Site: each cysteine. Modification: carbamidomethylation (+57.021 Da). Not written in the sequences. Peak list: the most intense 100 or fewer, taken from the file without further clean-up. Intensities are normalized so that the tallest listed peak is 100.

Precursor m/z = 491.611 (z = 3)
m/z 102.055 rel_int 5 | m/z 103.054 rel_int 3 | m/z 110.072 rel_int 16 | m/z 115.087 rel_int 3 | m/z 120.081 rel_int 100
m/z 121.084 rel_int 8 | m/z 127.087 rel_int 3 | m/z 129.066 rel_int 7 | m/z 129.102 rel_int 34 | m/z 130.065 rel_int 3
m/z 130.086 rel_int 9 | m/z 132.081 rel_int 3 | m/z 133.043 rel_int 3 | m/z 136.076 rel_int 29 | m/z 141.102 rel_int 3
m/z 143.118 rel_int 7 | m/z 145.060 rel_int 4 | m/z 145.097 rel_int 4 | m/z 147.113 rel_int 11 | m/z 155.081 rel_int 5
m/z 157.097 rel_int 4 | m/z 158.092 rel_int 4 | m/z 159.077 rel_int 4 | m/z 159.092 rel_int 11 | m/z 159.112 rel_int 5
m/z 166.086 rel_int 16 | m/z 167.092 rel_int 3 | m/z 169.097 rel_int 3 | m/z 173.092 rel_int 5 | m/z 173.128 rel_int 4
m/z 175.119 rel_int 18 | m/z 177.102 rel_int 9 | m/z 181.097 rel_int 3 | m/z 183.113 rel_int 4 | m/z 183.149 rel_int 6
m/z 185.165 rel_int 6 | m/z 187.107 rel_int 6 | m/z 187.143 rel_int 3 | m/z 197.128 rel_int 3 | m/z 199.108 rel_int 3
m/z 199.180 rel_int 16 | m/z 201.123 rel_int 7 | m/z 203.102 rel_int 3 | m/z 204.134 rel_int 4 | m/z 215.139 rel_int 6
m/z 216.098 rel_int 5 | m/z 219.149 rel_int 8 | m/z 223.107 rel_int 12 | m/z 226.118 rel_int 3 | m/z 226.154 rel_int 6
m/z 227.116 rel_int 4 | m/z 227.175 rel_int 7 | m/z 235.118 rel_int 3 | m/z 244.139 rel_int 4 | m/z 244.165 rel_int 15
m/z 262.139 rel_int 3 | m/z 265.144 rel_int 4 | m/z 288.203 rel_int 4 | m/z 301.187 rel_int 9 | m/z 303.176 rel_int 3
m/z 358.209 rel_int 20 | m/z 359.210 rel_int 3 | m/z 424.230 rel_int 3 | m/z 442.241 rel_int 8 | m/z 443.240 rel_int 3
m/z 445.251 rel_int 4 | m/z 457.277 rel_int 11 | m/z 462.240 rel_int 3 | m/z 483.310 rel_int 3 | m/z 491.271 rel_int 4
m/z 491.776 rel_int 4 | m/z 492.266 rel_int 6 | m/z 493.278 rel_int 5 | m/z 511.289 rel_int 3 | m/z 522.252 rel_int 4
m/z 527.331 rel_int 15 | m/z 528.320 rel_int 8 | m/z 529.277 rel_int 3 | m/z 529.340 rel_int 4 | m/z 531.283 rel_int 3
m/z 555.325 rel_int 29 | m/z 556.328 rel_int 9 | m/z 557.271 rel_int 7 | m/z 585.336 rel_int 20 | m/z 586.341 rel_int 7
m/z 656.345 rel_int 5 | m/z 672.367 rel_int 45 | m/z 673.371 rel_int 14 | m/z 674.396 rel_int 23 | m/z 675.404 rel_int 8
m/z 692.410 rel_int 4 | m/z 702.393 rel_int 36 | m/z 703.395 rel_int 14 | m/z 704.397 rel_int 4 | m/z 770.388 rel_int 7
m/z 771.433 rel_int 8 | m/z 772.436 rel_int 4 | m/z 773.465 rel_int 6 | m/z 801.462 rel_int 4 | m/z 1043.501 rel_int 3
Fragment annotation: 120.081 Imm-F; 121.084 Imm-F iso1; 127.087 internal GP-CO; 129.066 internal GA; 129.102 y1-H2O+; 130.086 y1-NH3+; 145.060 internal SG; 147.113 y1+; 155.081 internal GP; 157.097 internal VG; 159.112 internal VS-CO; 169.097 internal VS-H2O; 181.097 internal PT-H2O; 187.107 internal VS; 187.143 internal TI-CO; 197.128 internal TI-H2O; 199.108 internal PT; 215.139 internal TI; 216.098 internal SGA; 226.154 y2-H2O+; 227.116 b2-NH3+; 244.139 b2+; 244.165 y2+; 301.187 y3+; 358.209 y4+; 359.210 y4+ iso1; 424.230 b4-H2O+; 442.241 b4+; 443.240 b4+ iso1; 457.277 y5+; 511.289 y6-NH3+; 527.331 a5+; 555.325 b5+; 556.328 b5+ iso1; 585.336 y7+; 586.341 y7+ iso1; 672.367 y8+; 673.371 y8+ iso1; 674.396 a6+; 675.404 a6+ iso1; 702.393 b6+; 703.395 b6+ iso1; 704.397 b6+ iso2; 771.433 y9+; 772.436 y9+ iso1; 773.465 a7+; 801.462 b7+
Matches:
  SRPTIFVSGAVGGPK (confidence 99%)
Formula: C66H109N19O19
Theoretical neutral mass: 1471.8147 Da
Bonds covered: 11 of 14
Observed mass: 1471.811 Da
Order taken from the database: S1-R2, P3-T4, G9-A10

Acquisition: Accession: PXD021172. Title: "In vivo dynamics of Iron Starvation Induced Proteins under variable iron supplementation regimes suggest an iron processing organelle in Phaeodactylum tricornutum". The sample is from Phaeodactylum tricornutum. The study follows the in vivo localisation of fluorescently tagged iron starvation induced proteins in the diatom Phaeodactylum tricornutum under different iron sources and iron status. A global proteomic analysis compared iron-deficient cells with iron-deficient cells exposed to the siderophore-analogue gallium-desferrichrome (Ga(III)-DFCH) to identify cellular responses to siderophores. Conditions of this sample: material: cells. Protein digestion was performed with trypsin. The experiment used Q Exactive Plus as its mass spectrometer.